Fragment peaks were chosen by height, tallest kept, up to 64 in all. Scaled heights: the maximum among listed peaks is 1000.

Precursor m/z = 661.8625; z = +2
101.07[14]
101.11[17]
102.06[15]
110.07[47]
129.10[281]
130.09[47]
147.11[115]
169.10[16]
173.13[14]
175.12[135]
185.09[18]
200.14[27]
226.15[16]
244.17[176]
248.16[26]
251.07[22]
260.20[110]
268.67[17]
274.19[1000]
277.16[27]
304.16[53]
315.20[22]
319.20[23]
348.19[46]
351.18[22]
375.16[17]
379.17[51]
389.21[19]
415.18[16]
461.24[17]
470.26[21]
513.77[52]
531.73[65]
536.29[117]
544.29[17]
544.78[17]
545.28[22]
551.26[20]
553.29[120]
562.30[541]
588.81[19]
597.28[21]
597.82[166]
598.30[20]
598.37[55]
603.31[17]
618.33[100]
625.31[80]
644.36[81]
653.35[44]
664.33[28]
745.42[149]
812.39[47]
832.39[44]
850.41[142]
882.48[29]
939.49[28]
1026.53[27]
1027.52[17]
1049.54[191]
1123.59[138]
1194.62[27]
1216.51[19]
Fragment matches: y(1) = 175.12; y(2) = 274.19; y(3) = 389.21; y(6) = 644.36; y(7) = 745.42; y(8) = 882.48; y(9) = 939.49; y(9)^2+ = 470.26; y(10) = 1026.53; y(10)^2+ = 513.77; y(11) = 1123.59; y(11)^2+ = 562.30; y(12) = 1194.62; y(12)^2+ = 597.82; b(2) = 200.14; b(11) = 1049.54; y(9)-H2O^2+ = 461.24; y(11)-H2O^2+ = 553.29; y(12)-H2O^2+ = 588.81; a(1) = 101.11; precursor-NH3^2+ = 653.35; internal AP = 169.10; internal PS = 185.09; internal PSGH = 379.17; internal PSGHTA = 551.26; imm(H) = 110.07
Candidate peptides: {"KAPSGHTALADVR": 0.99}
Modified residues: none; Elemental formula: C56H95N19O18; Cleavages seen: 10 of 12; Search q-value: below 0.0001; Protein: Oligoribonuclease (orn, Q1CWF9); Location: 152-164; Organism: Myxococcus xanthus; Observed mass: 1321.710 Da; Order not shown by the fragments: A8-A10

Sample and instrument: Sample: Myxococcus xanthus DK 1622. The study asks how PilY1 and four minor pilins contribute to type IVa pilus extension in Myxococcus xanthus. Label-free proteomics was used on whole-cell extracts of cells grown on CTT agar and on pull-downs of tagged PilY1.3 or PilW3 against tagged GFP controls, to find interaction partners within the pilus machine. The sample: strain: DK1622 derivative. Protease for the digest: trypsin. Measured on Q Exactive.